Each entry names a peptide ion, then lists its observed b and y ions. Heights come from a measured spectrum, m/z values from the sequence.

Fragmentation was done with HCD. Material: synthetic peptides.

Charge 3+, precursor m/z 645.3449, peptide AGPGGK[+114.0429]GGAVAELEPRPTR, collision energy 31
129.066	2	b2
175.119	7	y1
226.119	2	b3
283.140	7	b4
313.690	20	y5(2+)
340.162	4	b5
434.754	11	y7(2+)
534.793	4	y9(2+)
582.299	13	b6
584.328	9	y10(2+)
619.846	4	y11(2+)
648.357	13	y12(2+)
676.868	100	y13(2+)
797.937	20	y14(2+)
826.447	36	y15(2+)
854.958	36	y16(2+)
866.448	2	b10
903.484	7	y17(2+)

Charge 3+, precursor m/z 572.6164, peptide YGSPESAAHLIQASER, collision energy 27
175.119	3	y1
221.092	34	b2
308.124	22	b3
352.190	1	y6(2+)
391.194	3	y3
462.231	6	y4
477.262	6	y8(2+)
507.238	1	b10(2+)
512.780	4	y9(2+)
548.299	4	y10(2+)
563.780	4	b11(2+)
590.289	18	y5
591.815	24	y11(2+)
656.336	18	y12(2+)
703.373	14	y6
704.863	100	y13(2+)
748.379	31	y14(2+)
776.889	48	y15(2+)
816.457	9	y7
953.516	7	y8
1024.553	3	y9
1182.623	1	y11

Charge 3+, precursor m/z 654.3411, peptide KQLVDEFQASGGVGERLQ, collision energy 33
147.076	100	y1
257.161	4	b2
260.160	10	y2
273.156	6	y4(2+)
357.195	6	b6(2+)
370.245	8	b3
408.222	2	y8(2+)
416.262	10	y3
430.729	6	b7(2+)
469.313	12	b4
494.759	6	b8(2+)
545.304	9	y4
584.340	14	b5
602.326	93	y5
630.815	3	b12(2+)
701.394	14	y6
713.383	52	b6
758.416	31	y7
815.437	52	y8
851.431	6	b16(2+)
860.451	32	b7
902.469	44	y9
907.973	5	b17(2+)
973.506	29	y10
988.510	12	b8
1059.547	5	b9
1260.622	3	b12

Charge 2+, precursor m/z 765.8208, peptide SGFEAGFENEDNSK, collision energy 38
145.061	21	b2
147.113	30	y1
234.145	52	y2
292.129	100	b3
348.188	92	y3
421.172	26	b4
463.215	97	y4
492.209	8	b5
520.220	2	y9(2+)
549.230	5	b6
592.257	56	y5
706.300	81	y6
835.343	56	y7
982.411	29	y8
1039.433	82	y9
1110.470	54	y10
1239.512	12	y11

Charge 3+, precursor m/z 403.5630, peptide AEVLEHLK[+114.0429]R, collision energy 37
175.119	78	y1
201.087	33	b2
334.204	78	y4(2+)
398.725	14	y5(2+)
417.257	60	y2
455.267	13	y6(2+)
530.341	100	y3
667.400	82	y4
796.442	53	y5
909.526	26	y6

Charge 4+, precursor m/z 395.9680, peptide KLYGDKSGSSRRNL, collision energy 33
132.102	5	y1
242.186	3	b2
292.826	1	y8(3+)
335.525	5	y9(3+)
366.709	2	y6(2+)
373.867	1	y10(3+)
392.874	9	y11(3+)
395.220	28	y7(2+)
402.246	2	y3
438.736	100	y8(2+)
447.229	38	y12(3+)
484.923	13	y13(3+)
502.783	28	y9(2+)
560.297	11	y10(2+)
577.298	5	b5
588.808	68	y11(2+)
670.339	37	y12(2+)

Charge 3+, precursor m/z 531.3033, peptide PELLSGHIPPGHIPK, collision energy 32
147.113	20	y1
227.103	22	b2
244.166	52	y2
324.695	4	y6(2+)
340.187	8	b3
367.695	64	b7(2+)
373.221	40	y7(2+)
424.237	6	b8(2+)
453.271	5	b4
540.303	3	b5
570.320	5	y11(2+)
597.324	11	b6
618.330	7	b12(2+)
626.862	4	y12(2+)
648.383	21	y6
674.872	6	b13(2+)
683.404	5	y13(2+)
734.383	51	b7
745.436	100	y7
747.925	5	y14(2+)
847.467	18	b8
858.520	5	y8
1098.594	4	b11

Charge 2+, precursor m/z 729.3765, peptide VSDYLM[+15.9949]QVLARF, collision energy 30
187.108	51	b2
302.135	50	b3
322.187	47	y2
393.224	59	y3
440.739	12	y7(2+)
465.198	18	b4
497.281	10	y8(2+)
506.309	80	y4
578.282	11	b5
578.813	11	y9(2+)
605.377	37	y5
725.317	9	b6
733.436	81	y6
853.376	11	b7
880.471	100	y7
952.444	7	b8
993.555	56	y8
1156.618	18	y9
1271.645	21	y10
1358.677	17	y11

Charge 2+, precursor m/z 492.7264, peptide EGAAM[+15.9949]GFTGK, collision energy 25
147.113	5	y1
187.071	7	b2
204.134	26	y2
258.108	8	b3
305.182	30	y3
328.657	8	y6(2+)
329.146	1	b4
364.176	28	y7(2+)
399.694	15	y8(2+)
428.205	5	y9(2+)
452.250	5	y4
476.181	2	b5
509.272	100	y5
656.307	47	y6
727.344	22	y7
798.381	7	y8
855.403	3	y9